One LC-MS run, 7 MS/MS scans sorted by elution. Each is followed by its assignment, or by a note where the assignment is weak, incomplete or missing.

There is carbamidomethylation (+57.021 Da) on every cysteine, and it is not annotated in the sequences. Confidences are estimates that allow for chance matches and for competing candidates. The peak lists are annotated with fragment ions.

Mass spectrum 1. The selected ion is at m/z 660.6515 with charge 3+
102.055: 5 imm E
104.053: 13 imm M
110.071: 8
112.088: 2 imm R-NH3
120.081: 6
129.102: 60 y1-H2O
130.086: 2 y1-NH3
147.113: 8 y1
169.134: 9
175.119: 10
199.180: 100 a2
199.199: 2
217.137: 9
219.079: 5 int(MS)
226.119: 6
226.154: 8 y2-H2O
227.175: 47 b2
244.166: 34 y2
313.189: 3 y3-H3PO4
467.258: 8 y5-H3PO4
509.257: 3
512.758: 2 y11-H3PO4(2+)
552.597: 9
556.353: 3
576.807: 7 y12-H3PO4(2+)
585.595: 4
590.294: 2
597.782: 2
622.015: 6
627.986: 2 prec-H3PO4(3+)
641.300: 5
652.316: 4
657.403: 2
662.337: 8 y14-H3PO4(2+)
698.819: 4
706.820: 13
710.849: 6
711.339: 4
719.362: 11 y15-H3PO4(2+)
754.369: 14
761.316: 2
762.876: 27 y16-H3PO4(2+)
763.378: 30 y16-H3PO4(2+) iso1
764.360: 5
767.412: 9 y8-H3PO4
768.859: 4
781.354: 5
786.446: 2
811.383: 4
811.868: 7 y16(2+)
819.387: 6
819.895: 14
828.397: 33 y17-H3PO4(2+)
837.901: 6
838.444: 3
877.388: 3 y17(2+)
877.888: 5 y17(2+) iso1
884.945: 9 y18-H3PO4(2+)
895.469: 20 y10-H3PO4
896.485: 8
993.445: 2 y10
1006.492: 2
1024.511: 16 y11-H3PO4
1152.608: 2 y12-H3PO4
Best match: LLMSNGNKEGASGRPGS[Phospho]PK (prob. 0.95)
Intensity explained: 71% | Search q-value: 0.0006

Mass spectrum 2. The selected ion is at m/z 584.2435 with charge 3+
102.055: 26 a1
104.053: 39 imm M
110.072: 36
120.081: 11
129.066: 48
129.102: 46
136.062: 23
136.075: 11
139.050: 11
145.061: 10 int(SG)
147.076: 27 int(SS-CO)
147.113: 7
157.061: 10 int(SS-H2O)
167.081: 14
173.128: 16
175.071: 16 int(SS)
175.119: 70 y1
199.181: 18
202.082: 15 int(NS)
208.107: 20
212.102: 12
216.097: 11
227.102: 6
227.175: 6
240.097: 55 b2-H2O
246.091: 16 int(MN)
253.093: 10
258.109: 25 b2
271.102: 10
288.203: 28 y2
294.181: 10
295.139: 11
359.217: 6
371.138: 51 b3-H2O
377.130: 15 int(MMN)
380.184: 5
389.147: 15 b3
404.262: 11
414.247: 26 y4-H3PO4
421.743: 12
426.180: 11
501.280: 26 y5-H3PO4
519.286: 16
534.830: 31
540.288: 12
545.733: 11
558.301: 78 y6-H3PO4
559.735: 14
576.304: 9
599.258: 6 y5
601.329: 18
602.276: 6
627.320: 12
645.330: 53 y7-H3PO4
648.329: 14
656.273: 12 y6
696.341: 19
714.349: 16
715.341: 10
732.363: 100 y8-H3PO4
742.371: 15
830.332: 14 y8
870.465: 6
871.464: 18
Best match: EQMMNSSISSGSGS[Phospho]LR (prob. 0.90) / EQMMNSSISSGS[Phospho]GSLR (prob. 0.10)
These differ only in where the modification sits.
Intensity explained: 55%

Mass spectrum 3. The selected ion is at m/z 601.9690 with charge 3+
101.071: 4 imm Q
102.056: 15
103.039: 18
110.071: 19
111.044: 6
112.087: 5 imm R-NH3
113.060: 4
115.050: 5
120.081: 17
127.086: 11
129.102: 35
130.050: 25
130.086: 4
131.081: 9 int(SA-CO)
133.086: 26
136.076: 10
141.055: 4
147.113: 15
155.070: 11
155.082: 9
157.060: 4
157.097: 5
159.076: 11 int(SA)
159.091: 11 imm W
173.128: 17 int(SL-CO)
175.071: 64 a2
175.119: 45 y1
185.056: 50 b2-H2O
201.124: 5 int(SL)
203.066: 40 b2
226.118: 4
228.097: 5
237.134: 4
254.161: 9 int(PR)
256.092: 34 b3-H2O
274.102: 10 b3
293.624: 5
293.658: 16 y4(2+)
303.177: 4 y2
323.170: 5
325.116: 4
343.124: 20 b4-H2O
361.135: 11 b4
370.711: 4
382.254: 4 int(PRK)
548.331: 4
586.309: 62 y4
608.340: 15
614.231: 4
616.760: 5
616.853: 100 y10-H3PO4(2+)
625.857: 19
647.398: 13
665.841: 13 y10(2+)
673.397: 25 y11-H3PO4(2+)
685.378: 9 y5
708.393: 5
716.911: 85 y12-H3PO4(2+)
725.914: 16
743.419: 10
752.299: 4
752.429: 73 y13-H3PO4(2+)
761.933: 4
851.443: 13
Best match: DSASLPRKPS[Phospho]VPWQR (prob. 0.99)
Intensity explained: 66%

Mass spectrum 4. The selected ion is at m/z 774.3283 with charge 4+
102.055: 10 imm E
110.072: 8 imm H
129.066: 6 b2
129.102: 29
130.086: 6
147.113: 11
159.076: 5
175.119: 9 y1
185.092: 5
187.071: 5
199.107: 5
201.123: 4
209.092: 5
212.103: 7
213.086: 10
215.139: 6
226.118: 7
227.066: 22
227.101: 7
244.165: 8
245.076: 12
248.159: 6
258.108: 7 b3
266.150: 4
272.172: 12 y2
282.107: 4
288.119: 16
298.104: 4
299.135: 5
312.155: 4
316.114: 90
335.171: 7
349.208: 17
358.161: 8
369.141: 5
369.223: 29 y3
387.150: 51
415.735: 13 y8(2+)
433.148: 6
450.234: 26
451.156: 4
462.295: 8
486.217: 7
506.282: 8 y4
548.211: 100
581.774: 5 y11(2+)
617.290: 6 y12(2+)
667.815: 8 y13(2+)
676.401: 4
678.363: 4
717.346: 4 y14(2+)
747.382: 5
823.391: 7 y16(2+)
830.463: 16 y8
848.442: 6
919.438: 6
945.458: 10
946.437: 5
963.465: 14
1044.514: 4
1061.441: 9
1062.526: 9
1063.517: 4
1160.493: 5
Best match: AGEPNSPDAEEANS[Phospho]PDVTAGCDPAGVHPPR (prob. 0.45) / AGEPNS[Phospho]PDAEEANSPDVTAGCDPAGVHPPR (prob. 0.40)
These differ only in where the modification sits.

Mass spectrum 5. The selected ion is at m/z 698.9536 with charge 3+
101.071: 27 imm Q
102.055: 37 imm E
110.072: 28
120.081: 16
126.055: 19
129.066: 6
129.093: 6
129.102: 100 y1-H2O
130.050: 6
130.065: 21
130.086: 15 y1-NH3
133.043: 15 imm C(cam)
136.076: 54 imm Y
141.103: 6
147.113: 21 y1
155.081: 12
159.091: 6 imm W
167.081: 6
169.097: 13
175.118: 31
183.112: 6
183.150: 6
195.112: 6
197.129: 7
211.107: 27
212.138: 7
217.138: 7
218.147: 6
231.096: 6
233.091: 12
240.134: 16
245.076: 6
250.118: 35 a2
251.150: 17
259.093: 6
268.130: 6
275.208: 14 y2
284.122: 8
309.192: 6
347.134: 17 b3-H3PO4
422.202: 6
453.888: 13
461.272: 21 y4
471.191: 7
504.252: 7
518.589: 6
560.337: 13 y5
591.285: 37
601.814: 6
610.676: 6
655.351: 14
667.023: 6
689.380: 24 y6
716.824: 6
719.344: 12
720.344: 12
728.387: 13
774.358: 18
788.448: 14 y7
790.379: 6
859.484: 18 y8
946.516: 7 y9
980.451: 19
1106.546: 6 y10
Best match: NYS[Phospho]WDDQCSAVEVGEKK (prob. 0.95)
Intensity explained: 46% | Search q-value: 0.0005

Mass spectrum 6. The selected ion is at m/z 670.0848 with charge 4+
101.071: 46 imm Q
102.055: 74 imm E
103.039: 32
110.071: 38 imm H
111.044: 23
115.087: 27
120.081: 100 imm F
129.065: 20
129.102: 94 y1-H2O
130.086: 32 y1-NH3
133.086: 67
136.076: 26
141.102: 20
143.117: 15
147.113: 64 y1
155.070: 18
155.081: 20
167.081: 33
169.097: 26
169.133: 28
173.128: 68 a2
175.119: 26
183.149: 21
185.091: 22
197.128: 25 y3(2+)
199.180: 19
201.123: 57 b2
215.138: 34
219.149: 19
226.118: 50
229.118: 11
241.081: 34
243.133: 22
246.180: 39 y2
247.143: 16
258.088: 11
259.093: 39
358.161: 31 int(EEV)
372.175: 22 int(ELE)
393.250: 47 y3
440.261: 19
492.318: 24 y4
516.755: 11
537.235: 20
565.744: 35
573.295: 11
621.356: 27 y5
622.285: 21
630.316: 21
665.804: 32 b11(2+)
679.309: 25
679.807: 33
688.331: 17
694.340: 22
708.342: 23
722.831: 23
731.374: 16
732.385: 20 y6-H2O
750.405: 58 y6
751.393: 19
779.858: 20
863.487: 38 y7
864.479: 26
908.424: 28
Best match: LSPCLHRS[Phospho]LEGLNQELEEVFVK (prob. 0.75) / LS[Phospho]PCLHRSLEGLNQELEEVFVK (prob. 0.15)
These differ only in where the modification sits.

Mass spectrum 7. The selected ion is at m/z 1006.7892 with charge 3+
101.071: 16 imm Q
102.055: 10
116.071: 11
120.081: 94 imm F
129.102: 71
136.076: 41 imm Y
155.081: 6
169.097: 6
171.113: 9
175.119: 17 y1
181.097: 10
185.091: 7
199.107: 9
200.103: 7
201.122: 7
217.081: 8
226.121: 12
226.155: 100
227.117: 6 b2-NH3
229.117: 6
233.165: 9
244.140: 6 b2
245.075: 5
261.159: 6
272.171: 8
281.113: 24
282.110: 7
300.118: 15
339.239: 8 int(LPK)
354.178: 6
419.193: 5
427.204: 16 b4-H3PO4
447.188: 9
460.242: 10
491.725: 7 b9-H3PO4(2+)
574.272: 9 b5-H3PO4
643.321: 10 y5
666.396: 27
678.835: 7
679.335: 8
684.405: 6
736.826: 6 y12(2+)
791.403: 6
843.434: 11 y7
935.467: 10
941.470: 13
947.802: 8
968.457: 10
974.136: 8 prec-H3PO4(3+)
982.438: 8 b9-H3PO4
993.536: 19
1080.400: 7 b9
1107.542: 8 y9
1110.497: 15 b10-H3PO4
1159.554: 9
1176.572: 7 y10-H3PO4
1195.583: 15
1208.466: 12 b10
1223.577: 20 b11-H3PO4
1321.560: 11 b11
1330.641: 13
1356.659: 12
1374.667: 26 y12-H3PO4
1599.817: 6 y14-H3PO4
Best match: SRNS[Phospho]FSSYAQLPKPTS[Phospho]TYSLSSFFR (prob. 0.55) / SRNSFS[Phospho]SYAQLPKPTS[Phospho]TYSLSSFFR (prob. 0.10) / SRNS[Phospho]FSSYAQLPKPT[Phospho]STYSLSSFFR (prob. 0.10) / SRNSFSS[Phospho]YAQLPKPTS[Phospho]TYSLSSFFR (prob. 0.10) / something else (prob. 0.15)
These differ only in where the modification sits.

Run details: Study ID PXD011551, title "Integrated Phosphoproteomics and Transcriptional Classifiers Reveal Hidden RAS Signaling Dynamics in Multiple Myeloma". Sample: Homo sapiens. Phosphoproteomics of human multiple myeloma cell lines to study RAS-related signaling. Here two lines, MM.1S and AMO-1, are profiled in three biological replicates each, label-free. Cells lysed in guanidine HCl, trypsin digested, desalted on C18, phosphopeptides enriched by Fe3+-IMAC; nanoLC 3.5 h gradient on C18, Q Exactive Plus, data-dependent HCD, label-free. Digested with trypsin. Instrument: Q Exactive Plus, HCD.